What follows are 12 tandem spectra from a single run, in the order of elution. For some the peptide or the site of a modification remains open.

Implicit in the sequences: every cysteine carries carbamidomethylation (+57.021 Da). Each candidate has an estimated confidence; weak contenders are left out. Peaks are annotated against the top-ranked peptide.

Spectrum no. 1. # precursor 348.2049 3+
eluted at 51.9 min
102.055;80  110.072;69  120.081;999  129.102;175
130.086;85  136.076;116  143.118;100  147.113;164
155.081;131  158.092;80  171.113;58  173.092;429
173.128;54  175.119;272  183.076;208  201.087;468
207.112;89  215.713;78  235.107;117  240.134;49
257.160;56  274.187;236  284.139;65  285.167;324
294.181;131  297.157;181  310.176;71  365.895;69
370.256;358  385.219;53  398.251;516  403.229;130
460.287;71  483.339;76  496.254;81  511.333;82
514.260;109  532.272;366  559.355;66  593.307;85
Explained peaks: no assignments
Likeliest peptide: no peptide assigned

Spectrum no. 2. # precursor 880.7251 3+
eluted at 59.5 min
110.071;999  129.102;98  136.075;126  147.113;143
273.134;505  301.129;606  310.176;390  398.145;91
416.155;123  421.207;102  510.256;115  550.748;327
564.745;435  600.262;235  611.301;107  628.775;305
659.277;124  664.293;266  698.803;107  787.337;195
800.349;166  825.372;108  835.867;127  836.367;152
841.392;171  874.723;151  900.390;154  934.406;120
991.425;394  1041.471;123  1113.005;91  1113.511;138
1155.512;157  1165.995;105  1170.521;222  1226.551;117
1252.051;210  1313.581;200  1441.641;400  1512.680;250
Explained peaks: no assignments
Likeliest peptide: no reliable match

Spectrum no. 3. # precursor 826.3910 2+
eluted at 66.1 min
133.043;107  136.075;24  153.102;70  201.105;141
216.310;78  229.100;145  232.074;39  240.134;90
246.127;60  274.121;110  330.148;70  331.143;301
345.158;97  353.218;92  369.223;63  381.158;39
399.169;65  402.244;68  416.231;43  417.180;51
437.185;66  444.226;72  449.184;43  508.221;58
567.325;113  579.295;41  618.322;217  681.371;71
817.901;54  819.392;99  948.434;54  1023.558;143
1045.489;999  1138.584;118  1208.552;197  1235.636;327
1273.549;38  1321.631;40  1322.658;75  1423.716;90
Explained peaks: no assignments
Likeliest peptide: no confident match

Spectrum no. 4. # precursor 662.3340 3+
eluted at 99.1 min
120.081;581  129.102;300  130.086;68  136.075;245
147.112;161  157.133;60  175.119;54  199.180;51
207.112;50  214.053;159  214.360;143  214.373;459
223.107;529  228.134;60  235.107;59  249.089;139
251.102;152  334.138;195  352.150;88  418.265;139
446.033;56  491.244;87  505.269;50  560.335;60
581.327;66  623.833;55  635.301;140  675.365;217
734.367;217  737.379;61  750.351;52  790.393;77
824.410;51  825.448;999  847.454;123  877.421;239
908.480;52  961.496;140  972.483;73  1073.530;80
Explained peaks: 120.081 = imm(F); 129.102 = y1-H2O; 136.075 = imm(Y); 877.421 = y8; 734.367 = b6; 675.365 = y6; 147.112 = y1; 635.301 = b5; 961.496 = b8; 847.454 = b7; 790.393 = y7; 130.086 = y1-NH3; 560.335 = y5
Likeliest peptide: KYIDDVLNFSDN[Deamidated]GKVEK - 95%

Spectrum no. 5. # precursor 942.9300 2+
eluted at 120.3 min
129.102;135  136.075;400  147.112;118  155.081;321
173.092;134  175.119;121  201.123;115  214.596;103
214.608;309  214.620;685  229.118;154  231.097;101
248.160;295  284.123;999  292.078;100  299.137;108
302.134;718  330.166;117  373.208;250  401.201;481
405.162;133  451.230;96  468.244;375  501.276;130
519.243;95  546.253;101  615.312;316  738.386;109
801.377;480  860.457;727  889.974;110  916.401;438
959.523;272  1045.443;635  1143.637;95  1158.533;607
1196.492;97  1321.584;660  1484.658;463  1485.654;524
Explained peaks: no assignments
Likeliest peptide: no peptide assigned

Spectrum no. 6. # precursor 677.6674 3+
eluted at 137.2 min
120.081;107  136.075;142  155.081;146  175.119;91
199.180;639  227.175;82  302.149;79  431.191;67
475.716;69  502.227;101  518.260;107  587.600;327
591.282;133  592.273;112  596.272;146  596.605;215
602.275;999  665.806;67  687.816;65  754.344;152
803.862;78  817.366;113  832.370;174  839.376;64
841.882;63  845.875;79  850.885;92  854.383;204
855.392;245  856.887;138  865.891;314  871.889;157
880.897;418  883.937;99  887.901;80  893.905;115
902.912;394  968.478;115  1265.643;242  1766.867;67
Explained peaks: 602.275 = y16³⁺; 199.180 = a2; 902.912 = y16²⁺; 855.392 = y7; 1265.643 = y11; 854.383 = y15²⁺; 754.344 = y6; 155.081 = PG internal; 136.075 = imm(Y); 591.282 = y5; 968.478 = y8; 893.905 = y16-H2O²⁺; 817.366 = y14-NH3²⁺; 120.081 = imm(F); 175.119 = y1; 227.175 = b2; 845.875 = y15-NH3²⁺; 302.149 = PGF internal
Likeliest peptide: LIPGFEAPSILTYSSQNR plus a calcium ion in place of two protons (+37.947 Da), site not determined - 40% / something unlisted - 60%

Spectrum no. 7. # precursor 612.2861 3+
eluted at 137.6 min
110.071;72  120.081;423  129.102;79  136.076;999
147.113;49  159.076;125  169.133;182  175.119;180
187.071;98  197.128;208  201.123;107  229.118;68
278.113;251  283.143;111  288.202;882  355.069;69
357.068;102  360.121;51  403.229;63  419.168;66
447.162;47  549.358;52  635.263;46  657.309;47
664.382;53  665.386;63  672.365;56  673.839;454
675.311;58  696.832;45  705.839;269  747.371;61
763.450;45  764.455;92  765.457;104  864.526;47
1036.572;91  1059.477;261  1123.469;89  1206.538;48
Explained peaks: 136.076 = imm(Y); 288.202 = y2; 120.081 = imm(F); 705.839 = y12²⁺; 278.113 = b3; 197.128 = PV internal; 169.133 = PV-CO internal; 175.119 = y1; 201.123 = DL-CO internal; 229.118 = DL internal; 403.229 = y3; 657.309 = y11²⁺; 696.832 = y12-H2O²⁺
Likeliest peptide: GGYFPVMPIDTMVDLR + an aluminium ion in place of three protons (+23.958 Da) (site open) - 40% / something unlisted - 60%

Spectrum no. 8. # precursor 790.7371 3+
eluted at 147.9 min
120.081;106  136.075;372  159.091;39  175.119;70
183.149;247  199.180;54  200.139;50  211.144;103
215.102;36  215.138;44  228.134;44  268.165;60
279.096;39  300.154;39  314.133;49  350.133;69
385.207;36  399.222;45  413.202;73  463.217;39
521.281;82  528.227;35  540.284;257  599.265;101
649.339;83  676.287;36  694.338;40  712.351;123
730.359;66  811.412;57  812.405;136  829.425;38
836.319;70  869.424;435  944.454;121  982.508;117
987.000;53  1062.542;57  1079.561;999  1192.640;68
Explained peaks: no assignments
Likeliest peptide: no peptide assigned

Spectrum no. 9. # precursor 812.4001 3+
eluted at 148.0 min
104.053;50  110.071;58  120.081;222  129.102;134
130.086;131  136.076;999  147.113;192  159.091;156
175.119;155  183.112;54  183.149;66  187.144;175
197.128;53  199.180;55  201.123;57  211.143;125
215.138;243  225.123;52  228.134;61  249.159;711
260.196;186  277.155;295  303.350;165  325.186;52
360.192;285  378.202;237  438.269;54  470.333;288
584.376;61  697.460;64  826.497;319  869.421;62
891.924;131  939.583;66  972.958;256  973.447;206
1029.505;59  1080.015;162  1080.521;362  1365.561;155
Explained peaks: 136.076 = imm(Y); 249.159 = a2; 1080.521 = y18²⁺ isotope; 826.497 = y7; 277.155 = b2; 470.333 = y4; 360.192 = b3-H2O; 972.958 = y16²⁺; 215.138 = TL internal; 378.202 = b3; 147.113 = y1; 260.196 = y2; 187.144 = y3²⁺; 1080.015 = y18²⁺; 1365.561 = b11; 129.102 = y1-H2O; 130.086 = y1-NH3; 211.143 = PL internal; 939.583 = y8; 183.149 = PL-CO internal; 697.460 = y6; 228.134 = IN internal; 584.376 = y5; 1029.505 = y17²⁺; 438.269 = INPL internal; 197.128 = TL-H2O internal; 325.186 = INP internal; 104.053 = imm(M)
Likeliest peptide: LYTLYMENDAEMIEINPLIK with a sodium ion in place of a proton (+21.982 Da) (unlocalised) - 90%

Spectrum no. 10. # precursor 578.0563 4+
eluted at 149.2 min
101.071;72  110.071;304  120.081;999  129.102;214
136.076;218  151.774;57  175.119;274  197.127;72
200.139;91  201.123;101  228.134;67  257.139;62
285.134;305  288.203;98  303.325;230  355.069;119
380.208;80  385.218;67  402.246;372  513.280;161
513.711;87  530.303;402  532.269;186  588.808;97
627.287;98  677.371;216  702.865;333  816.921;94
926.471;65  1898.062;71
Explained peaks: 120.081 = imm(F); 530.303 = y4; 402.246 = y3; 702.865 = b12²⁺; 285.134 = b2; 110.071 = imm(H); 175.119 = y1; 677.371 = y5; 532.269 = b9²⁺; 513.280 = y4-NH3; 201.123 = VT internal; 627.287 = b5; 288.203 = y2; 588.808 = b10²⁺; 816.921 = b14²⁺; 200.139 = IN-CO internal; 380.208 = b3-H2O; 101.071 = imm(Q); 385.218 = y3-NH3; 228.134 = IN internal; 926.471 = b8; 257.139 = a2
Likeliest peptide: HFINN[Deamidated]VVTHILDLDFQNIR - 45% / HFIN[Deamidated]NVVTHILDLDFQNIR - 40% / HFLN[Deamidated]NVVTHILDLDFQNIR - 15%

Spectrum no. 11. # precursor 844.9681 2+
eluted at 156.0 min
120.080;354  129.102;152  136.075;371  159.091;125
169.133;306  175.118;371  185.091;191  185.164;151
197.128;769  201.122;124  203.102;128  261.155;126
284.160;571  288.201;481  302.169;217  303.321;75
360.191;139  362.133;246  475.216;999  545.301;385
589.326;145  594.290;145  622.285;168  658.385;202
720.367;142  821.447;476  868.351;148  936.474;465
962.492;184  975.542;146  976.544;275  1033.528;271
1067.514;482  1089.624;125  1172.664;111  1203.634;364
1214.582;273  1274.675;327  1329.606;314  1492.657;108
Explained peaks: 284.160 = b3-H2O; 1203.634 = y11; 1274.675 = y12; 1033.528 = y9; 302.169 = b3; 185.091 = b2-H2O; 962.492 = y8; 129.102 = y1-H2O; 589.326 = y5; 720.367 = y6; 203.102 = b2; 261.155 = y2
Likeliest peptide: TTVIAGLAE[Methyl]VMSQINK - 90%

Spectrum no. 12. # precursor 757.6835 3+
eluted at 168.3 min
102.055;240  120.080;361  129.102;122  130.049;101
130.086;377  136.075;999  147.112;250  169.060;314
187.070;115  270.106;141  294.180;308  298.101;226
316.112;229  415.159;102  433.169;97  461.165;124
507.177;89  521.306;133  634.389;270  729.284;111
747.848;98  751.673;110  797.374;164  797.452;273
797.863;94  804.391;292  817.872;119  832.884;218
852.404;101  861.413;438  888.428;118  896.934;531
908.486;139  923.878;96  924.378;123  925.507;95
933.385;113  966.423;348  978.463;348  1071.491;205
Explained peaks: 136.075 = imm(Y); 896.934 = y16²⁺; 861.413 = y15²⁺; 130.086 = y1-NH3; 120.080 = imm(F); 978.463 = y17²⁺; 169.060 = b2-H2O; 294.180 = y2; 804.391 = y14²⁺; 797.452 = y7; 634.389 = y6; 147.112 = y1; 102.055 = a1; 316.112 = b3; 298.101 = b3-H2O; 1071.491 = y19²⁺; 908.486 = y8-NH3; 521.306 = y5; 461.165 = b4-H2O; 129.102 = y1-H2O; 187.070 = b2; 751.673 = p-H2O³⁺; 852.404 = y15-H2O²⁺; 747.848 = y13²⁺; 925.507 = y8
Likeliest peptide: EGEYANLSEMALQYLGGIFK and a calcium ion in place of two protons (+37.947 Da), position not fixed by the fragments - 90%

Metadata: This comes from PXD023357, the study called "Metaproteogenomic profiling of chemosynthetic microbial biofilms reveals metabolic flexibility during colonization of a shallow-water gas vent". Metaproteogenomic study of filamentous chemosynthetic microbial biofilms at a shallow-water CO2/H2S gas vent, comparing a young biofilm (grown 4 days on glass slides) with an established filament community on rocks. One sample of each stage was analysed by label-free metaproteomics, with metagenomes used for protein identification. The sample: organism: microbial mat metagenome (Epsilon- and Gammaproteobacteria); material: filamentous microbial biofilm; setting: shallow-water marine gas vent, about 3 m depth; extract: total protein, Laemmli buffer and urea, in-gel trypsin digest; method: label-free nanoLC-MS/MS, C18, Q Exactive HF, data-dependent acquisition. The peptides come from proteins digested with trypsin.